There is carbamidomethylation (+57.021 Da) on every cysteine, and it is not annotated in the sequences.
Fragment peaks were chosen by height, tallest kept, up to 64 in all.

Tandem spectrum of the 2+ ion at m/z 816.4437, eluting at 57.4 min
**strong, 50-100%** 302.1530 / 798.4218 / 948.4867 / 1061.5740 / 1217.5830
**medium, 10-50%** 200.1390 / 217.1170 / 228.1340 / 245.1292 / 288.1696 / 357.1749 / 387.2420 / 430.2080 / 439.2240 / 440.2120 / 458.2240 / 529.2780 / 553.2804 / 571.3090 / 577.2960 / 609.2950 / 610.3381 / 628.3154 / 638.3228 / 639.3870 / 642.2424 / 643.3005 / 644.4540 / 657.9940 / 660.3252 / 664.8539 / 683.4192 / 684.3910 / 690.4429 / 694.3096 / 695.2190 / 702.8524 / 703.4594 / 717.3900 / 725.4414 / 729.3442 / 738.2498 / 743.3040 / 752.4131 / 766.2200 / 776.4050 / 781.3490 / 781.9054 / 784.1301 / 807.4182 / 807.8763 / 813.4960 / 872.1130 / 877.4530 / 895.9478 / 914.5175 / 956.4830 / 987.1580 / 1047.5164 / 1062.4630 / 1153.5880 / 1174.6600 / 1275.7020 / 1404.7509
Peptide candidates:
  NLETLLATHSLYTR - 99%
Modified residues: none; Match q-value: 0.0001; Protein: Prefoldin subunit protein (TGME49_293580, A0A125YPK5); Position in protein: 120-133; Organism: Toxoplasma gondii; Residues the ladder does not order: N1-L2, H9-L11, Y12-R14
Explained peaks: y8 (948.4867); y9 (1061.5740); y7 (877.4530); a2 (200.1390); y11 (1275.7020); y12 (1404.7509); y10 (1174.6600); b2 (228.1340); y6 (776.4050); b3 (357.1749); b4 (458.2240); y3 (439.2240); b4-H2O (440.2120); b5 (571.3090); b6 (684.3910)

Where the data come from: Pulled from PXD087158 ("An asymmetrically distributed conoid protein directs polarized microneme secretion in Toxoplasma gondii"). Sample: Toxoplasma gondii ME49. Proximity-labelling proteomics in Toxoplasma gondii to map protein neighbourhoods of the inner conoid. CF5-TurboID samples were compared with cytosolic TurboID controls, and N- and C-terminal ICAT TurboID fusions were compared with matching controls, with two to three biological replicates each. Recorded for this sample: extract: streptavidin enrichment of biotinylated proteins, in-gel tryptic digest. The peptides come from proteins digested with trypsin.